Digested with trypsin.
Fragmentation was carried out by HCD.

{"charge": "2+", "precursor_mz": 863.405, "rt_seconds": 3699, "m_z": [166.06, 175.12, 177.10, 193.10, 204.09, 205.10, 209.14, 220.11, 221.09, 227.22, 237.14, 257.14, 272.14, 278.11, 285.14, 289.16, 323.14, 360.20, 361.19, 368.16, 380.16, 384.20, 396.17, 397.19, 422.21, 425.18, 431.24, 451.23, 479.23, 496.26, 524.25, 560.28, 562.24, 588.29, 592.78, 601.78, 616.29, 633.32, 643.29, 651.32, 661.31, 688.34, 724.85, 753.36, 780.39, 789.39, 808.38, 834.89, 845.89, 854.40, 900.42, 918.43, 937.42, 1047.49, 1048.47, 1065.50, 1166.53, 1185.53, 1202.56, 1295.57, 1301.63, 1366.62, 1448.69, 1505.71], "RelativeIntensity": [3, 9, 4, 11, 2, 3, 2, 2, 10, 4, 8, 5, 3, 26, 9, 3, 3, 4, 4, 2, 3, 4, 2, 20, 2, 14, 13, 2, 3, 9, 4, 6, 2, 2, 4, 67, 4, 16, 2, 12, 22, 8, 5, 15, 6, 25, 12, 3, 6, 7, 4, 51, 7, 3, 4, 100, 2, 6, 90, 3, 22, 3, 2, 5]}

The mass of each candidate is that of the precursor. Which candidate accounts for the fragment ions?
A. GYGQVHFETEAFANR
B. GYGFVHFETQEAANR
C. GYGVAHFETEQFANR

Candidate B, GYGFVHFETQEAANR.

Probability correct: 99%
Assignments:
mz,ion
175.12,y1
289.16,y2
360.20,y3
431.24,y4
560.28,y5
688.34,y6
789.39,y7
918.43,y8
1065.50,y9
1202.56,y10
601.78,y10++
1301.63,y11
651.32,y11++
1448.69,y12
724.85,y12++
1505.71,y13
753.36,y13++
834.89,y14++
221.09,b2
278.11,b3
425.18,b4
524.25,b5
661.31,b6
808.38,b7
937.42,b8
1166.53,b10
1295.57,b11
1366.62,b12
272.14,y2-NH3
900.42,y8-H2O
1047.49,y9-H2O
1048.47,y9-NH3
1185.53,y10-NH3
592.78,y10-H2O++
643.29,b6-H2O
193.10,a2
397.19,a4
496.26,a5
633.32,a6
780.39,a7
854.40,precursor-H2O++
177.10,int(GF-CO)
205.10,int(GF)
209.14,int(VH-CO)
237.14,int(VH)
257.14,int(HF-CO)
285.14,int(HF)
368.16,int(YGF)
384.20,int(FVH)